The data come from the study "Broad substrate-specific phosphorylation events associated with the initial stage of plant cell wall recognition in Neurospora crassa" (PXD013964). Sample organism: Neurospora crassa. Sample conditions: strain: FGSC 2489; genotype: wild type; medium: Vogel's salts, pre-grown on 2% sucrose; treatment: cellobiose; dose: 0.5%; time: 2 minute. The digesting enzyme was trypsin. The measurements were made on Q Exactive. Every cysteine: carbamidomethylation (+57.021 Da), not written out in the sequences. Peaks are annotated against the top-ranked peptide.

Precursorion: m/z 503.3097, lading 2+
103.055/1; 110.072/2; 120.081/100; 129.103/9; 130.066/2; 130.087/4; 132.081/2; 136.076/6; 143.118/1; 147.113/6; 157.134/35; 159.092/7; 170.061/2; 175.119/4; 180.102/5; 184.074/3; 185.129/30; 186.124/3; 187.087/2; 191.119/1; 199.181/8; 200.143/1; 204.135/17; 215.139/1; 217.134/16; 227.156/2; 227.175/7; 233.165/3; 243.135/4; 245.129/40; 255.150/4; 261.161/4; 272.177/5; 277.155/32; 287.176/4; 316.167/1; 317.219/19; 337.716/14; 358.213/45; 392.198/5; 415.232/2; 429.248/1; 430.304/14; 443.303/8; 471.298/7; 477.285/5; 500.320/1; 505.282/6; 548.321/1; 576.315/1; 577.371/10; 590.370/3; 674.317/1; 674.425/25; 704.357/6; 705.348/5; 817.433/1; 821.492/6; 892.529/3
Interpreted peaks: 120.081 F immonium; 129.103 y1-H2O; 130.087 y1-NH3; 147.113 y1; 157.134 a2; 185.129 b2; 186.124 y2-H2O; 199.181 LI-CO internal; 204.135 y2; 217.134 FP-CO internal; 227.175 LI internal; 233.165 FL-CO internal; 245.129 FP internal; 261.161 FL internal; 316.167 AFP internal; 317.219 y3; 337.716 y6²⁺; 358.213 PFL internal; 392.198 FPF internal; 429.248 b4; 430.304 y4; 471.298 PFLI internal; 505.282 FPFL internal; 548.321 a5; 576.315 b5; 577.371 y5; 674.425 y6; 821.492 y7; 892.529 y8
Proposed peptides:
* LAFPFLIGK	99%
Modifications: none; Formula: C52H80N10O10; Share of listed intensity explained: 78%; Bonds covered: 8 of 8; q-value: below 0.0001; Source protein: MMS19 nucleotide excision repair protein (NCU00964, Q7SGF8); Species: Neurospora crassa; Neutral mass: 1004.605 Da